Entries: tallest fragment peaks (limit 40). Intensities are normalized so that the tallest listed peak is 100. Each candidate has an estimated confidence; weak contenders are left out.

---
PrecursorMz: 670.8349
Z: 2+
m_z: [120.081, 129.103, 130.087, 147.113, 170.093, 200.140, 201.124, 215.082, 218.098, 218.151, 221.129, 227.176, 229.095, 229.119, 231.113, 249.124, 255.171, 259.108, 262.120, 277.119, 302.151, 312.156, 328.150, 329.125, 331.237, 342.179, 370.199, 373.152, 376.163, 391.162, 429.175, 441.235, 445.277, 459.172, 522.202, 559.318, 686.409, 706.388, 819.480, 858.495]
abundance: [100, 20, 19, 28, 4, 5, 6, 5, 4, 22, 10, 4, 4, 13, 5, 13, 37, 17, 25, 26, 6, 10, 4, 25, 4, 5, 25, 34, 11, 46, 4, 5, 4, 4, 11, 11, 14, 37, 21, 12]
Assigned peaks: 147.113 -> y1, 218.151 -> y2, 331.237 -> y3, 445.277 -> y4, 559.318 -> y5, 706.388 -> y6, 819.480 -> y7, 277.119 -> b2, 391.162 -> b3, 522.202 -> b4, 129.103 -> y1-H2O, 130.087 -> y1-NH3, 200.140 -> y2-H2O, 201.124 -> y2-NH3, 259.108 -> b2-H2O, 373.152 -> b3-H2O, 249.124 -> a2, 229.095 -> int(NN), 262.120 -> int(FN), 342.179 -> int(NNL), 376.163 -> int(FNN), 120.081 -> imm. F
Suggested sequence: [Formyl]-TFNMLFNNLAK - 90%
Modified residues: formylation on the N-terminus
Molecular formula: C61H93N15O17S
Explained intensity: 71%
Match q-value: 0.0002
Order not fixed by the main ion series: T1-F2

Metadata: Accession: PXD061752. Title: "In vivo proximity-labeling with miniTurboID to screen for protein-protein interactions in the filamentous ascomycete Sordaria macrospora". Origin (species): Sordaria macrospora. Sample details: material: mycelium, biotin affinity-enriched proteins; medium: Biomalt maize medium. Digested with trypsin. The spectra were recorded on Q Exactive HF. Where isotope peaks gave a fragment's charge, it was converted to its singly charged m/z.